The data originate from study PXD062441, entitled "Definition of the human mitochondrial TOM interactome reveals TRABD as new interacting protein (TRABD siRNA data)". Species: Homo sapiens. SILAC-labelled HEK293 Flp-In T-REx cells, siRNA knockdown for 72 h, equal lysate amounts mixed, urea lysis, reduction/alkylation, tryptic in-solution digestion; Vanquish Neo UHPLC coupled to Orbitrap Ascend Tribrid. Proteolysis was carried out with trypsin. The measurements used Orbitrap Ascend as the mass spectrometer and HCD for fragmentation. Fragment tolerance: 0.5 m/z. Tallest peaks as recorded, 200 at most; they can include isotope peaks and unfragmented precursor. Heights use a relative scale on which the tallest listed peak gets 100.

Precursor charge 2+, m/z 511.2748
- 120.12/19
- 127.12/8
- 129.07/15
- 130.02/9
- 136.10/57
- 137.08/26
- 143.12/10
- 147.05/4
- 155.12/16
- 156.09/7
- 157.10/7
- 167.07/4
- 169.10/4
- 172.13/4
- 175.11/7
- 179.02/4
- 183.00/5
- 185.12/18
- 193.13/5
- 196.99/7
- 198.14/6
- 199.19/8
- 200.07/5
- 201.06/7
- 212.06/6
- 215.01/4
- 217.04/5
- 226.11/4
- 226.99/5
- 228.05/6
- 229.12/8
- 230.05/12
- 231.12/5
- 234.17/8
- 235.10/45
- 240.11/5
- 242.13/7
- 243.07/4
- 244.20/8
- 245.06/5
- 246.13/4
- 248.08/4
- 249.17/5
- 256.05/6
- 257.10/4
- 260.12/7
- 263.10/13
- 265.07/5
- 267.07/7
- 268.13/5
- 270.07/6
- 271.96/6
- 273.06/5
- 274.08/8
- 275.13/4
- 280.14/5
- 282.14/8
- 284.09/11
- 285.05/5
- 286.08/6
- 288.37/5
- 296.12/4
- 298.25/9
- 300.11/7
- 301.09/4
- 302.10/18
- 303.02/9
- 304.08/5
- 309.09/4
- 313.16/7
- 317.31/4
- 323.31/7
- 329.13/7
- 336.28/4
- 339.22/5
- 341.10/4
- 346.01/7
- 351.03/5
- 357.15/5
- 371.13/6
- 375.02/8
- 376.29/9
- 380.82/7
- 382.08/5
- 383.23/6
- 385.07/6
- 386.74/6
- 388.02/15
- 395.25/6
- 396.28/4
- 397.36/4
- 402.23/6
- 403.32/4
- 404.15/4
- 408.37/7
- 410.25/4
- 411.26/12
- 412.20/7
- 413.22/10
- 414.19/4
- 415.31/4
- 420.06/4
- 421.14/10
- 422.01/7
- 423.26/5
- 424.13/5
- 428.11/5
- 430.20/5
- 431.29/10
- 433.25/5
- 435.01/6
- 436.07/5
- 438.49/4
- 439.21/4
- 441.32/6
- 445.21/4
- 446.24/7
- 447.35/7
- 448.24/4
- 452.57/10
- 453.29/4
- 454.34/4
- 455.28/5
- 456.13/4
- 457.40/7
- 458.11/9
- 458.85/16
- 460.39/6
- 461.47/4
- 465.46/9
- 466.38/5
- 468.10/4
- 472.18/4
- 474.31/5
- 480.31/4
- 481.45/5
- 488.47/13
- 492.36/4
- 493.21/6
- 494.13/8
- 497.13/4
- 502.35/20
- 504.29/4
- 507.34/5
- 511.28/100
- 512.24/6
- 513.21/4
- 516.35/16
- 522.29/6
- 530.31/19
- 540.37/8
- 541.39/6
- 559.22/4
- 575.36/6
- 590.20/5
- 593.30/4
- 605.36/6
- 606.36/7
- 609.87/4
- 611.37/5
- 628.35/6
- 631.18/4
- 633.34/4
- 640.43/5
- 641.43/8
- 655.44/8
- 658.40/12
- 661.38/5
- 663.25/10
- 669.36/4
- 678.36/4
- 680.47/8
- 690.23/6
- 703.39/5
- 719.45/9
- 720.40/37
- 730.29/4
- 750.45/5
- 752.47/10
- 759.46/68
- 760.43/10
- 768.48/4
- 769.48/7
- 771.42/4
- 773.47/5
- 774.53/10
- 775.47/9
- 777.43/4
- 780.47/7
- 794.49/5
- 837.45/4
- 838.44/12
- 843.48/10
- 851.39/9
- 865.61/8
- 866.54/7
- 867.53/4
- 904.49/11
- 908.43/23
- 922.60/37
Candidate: VYTQVEFK(+8) (99%)
PTMs: a heavy SILAC label on K8
Formula: C42[13C]6H72N8[15N]2O14
Matched intensity: 23%
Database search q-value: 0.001
Protein match: Large ribosomal subunit protein mL40 (MRPL40, Q9NQ50)
Residues: 198-205
Organism: Homo sapiens
Order not fixed by the main ion series: none
Identified fragments: imm. F (120.12), imm. Y (136.10), y_1 (155.12), a_2 (235.10), b_2 (263.10), a_3 (336.28), y_3-H2O (413.22), y_3 (431.29), b_4 (492.36), precursor-H2O^2 (502.35), y_4 (530.31), y_5 (658.40), b_6-NH3 (703.39), b_6 (720.40), y_6 (759.46), y_6 iso1 (760.43), y_7 (922.60)